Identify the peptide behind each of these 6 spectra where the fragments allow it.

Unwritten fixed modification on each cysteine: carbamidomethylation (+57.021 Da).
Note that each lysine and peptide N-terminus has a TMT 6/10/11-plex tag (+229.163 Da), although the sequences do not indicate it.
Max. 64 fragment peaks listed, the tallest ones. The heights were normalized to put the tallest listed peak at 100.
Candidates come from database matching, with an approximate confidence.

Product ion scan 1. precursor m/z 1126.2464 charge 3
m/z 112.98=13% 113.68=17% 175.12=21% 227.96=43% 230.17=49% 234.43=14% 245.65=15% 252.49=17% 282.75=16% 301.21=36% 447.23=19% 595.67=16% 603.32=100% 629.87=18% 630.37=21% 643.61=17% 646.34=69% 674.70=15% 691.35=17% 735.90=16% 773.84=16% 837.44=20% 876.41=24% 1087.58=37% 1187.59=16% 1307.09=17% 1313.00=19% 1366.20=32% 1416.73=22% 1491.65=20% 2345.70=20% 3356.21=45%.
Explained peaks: y1 +R 175.12 | y4 +ANS 447.23 | y6 +GV 603.32 | y9 +SAD 876.41 | b1 +A 301.21 | b4 +VMD 646.34 | b8 2+ 629.87 | b10 2+ +PD 735.90 | tag ion 230.17 | b8 2+ iso1 630.37
Likeliest peptide: AVMDPSAKPDGSSTSAAAAAAALSADGVANSR with an M+1 precursor (fairly high)
Backbone bonds with an ion: 8 of 31
Precursor neutral mass: 3375.717 Da (M+1 peak)

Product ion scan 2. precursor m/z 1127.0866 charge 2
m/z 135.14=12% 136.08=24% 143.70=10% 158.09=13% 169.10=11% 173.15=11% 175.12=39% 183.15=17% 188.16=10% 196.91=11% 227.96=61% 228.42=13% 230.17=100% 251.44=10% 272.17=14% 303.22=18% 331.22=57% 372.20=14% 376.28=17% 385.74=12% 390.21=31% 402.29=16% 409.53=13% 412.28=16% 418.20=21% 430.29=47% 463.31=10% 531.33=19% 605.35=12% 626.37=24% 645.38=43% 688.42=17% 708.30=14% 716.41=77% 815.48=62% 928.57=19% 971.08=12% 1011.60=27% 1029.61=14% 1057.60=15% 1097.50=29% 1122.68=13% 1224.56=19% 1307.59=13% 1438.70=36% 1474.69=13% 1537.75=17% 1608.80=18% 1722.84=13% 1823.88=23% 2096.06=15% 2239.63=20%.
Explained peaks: y1 +R 175.12 | y3 +S(+27.99)Q 418.20 | y10 1224.56 | y12 +IT 1438.70 | y13 +V 1537.75 | y14 +A 1608.80 | y15 +N 1722.84 | y16 +T 1823.88 | b1 +T 331.22 | b2 +V 430.29 | b3 +T 531.33 | b4 +N 645.38 | b5 +A 716.41 | b6 +V 815.48 | b7 +I 928.57 | b8 +T 1029.61 | y1-NH3 158.09 | y11-H2O 1307.59 | b2-H2O 412.28 | b8-H2O 1011.60 | a1 303.22 | a2 402.29 | a5 688.42 | PA internal 169.10 | PAYFND internal 708.30 | immonium Y 136.08 | tag ion 230.17
Likeliest peptide: TVTNAVITVPAYFNDS(+27.99)QR (low); else TVTNAVIT(+27.99)VPAYFNDSQR (very low)
Precursor neutral mass: 2252.159 Da

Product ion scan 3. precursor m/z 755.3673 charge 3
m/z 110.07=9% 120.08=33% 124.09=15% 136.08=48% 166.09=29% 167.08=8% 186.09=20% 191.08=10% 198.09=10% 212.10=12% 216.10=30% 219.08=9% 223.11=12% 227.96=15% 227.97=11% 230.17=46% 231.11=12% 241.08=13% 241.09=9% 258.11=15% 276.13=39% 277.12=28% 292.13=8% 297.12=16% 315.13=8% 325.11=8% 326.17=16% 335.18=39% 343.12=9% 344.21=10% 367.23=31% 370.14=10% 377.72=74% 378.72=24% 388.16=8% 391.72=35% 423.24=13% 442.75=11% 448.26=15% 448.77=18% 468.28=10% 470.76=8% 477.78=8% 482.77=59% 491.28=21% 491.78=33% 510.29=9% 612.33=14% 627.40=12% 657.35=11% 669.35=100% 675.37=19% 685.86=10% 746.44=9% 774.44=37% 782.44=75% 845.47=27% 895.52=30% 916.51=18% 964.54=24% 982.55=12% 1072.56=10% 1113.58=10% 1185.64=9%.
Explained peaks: y1 +F 166.09 | b1 +H 367.23 | b2 +T 468.28 | b4 +GS 612.33 | b5 +G 669.35 | b5 2+ 335.18 | b6 +I 782.44 | b6 2+ 391.72 | b7 +L 895.52 | b7 2+ 448.26 | b8 +S 982.55 | b8 2+ 491.78 | b9 +M 1113.58 | y2-H2O 276.13 | y2-NH3 277.12 | b5-H2O 2+ 326.17 | b8-H2O 964.54 | b8-H2O 2+ 482.77 | AN internal 186.09 | SM-CO internal 191.08 | NT-H2O internal 198.09 | NT internal 216.10 | SM internal 219.08 | MANA internal 388.16 | immonium H 110.07 | immonium F 120.08 | tag ion 230.17
Likeliest peptide: HTGSGILSMANAGANTNGSQF (fairly high)
Mass error: -2.4 ppm
Backbone bonds with an ion: 9 of 20
Precursor neutral mass: 2263.080 Da

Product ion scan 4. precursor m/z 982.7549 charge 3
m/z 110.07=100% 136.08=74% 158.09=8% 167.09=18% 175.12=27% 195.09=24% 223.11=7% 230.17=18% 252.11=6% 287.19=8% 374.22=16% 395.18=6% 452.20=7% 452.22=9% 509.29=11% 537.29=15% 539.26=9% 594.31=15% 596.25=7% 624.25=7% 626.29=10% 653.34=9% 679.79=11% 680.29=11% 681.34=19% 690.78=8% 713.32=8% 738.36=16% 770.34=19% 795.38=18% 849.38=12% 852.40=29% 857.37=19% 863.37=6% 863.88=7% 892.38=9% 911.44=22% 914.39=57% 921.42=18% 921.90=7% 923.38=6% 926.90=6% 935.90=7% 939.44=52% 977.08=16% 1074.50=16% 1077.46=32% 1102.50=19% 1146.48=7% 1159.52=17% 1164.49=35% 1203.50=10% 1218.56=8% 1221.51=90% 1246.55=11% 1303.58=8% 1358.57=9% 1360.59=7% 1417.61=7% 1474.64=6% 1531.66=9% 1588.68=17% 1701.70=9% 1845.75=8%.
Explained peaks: y1 +R 175.12 | b2 +SG 374.22 | b4 +GY 594.31 | b5 +S 681.34 | b6 +G 738.36 | b10 1102.50 | b12 +SG 1246.55 | b13 +G 1303.58 | b14 +G 1360.59 | b15 +G 1417.61 | b16 +G 1474.64 | b17 +G 1531.66 | y1-NH3 158.09 | a5 653.34 | a10 1074.50 | a12 1218.56 | precursor-NH3 3+ 977.08 | immonium Y 136.08 | tag ion 230.17
Likeliest peptide: SGGYSGYSGGSGGGGGGSGGYND(-18.01)GDYRSSR (very low); else SGGYSGYSGGSGGGGGGSGGYNDGD(-18.01)YRSSR (very low); else SGGYSGYSGGSGGGGGGS(-18.01)GGYNDGDYRSSR (very low); else SGGYSGYSGGSGGGGGGSGGYNDGDYRS(-18.01)SR (very low)
Precursor neutral mass: 2945.243 Da

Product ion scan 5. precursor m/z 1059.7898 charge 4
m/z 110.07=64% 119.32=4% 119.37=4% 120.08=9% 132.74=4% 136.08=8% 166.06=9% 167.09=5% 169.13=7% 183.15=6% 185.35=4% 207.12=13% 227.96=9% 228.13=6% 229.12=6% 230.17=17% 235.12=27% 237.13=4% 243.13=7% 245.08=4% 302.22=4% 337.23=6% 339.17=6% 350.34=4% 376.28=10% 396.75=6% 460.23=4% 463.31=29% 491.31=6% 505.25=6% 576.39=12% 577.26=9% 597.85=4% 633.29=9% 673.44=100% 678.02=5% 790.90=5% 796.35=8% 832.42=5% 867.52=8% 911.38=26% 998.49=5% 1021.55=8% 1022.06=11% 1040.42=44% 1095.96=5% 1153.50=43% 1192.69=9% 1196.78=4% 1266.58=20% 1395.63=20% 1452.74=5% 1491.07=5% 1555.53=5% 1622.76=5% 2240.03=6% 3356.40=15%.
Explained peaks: y1 +K 376.28 | y2 +S 463.31 | y3 +I 576.39 | y4 +P 673.44 | y4 2+ 337.23 | y6 +GH 867.52 | y9 +PDL 1192.69 | y17 2+ 1021.55 | b3 +NCE 633.29 | b4 +Y 796.35 | b5 +D 911.38 | b6 +E 1040.42 | b7 +L 1153.50 | b8 +I 1266.58 | b9 +E 1395.63 | b11 +IN 1622.76 | y5-H2O 2+ 396.75 | PH-CO internal 207.12 | IN internal 228.13 | LD internal 229.12 | PH internal 235.12 | HV internal 237.13 | EL internal 243.13 | DE internal 245.08 | PHVNG internal 505.25 | immonium H 110.07 | immonium F 120.08 | immonium Y 136.08 | tag ion 230.17 | y17 2+ iso1 1022.06
Likeliest peptide: NCEYDELIEINLDTLEPHVNGPFTPDLGHPISK with an M+1 precursor (fairly high); else NCEYDELIEINLDTLEPHVN(+0.98)GPFTPDLGHPISK (very low)
Backbone bonds with an ion: 15 of 32
Precursor neutral mass: 4235.130 Da (M+1 peak)

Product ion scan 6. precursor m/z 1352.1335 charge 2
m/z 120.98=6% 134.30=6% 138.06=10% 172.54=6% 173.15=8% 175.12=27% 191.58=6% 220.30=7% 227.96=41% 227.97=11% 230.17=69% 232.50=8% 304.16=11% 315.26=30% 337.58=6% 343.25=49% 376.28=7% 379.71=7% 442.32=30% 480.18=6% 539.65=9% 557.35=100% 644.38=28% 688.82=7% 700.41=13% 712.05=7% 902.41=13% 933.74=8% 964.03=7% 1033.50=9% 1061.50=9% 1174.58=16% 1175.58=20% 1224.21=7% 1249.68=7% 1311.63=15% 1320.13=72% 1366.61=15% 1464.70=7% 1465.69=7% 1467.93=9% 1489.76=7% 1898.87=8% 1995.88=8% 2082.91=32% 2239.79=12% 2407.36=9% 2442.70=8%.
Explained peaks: y1 +R 175.12 | y2 +E 304.16 | b1 +L 343.25 | b2 +V 442.32 | b3 +D 557.35 | b4 +S 644.38 | b7 +PCC 1061.50 | b8 +I 1174.58 | y8-CH4SO 902.41 | a1 315.26 | a7 1033.50 | tag ion 230.17 | b8 iso1 1175.58
Likeliest peptide: LVDSPCCIVTSQFGWSANM(+15.99)ER with an M+1 precursor (medium); else LVDSPCCIVTSQFGW(+15.99)SANMER with an M+1 precursor (very low)
Precursor neutral mass: 2702.252 Da (M+1 peak)

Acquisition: The sample was taken from Drosophila melanogaster. Sample details: material: embryos; time: 18-24 h after egg laying; extract: anti-HA immunoprecipitation; mixed conditions: BRWD3-HA IP and Oregon-R control IP, 3 replicates each. Proteins were digested with trypsin. Which instrument and fragmentation? Orbitrap Fusion and HCD.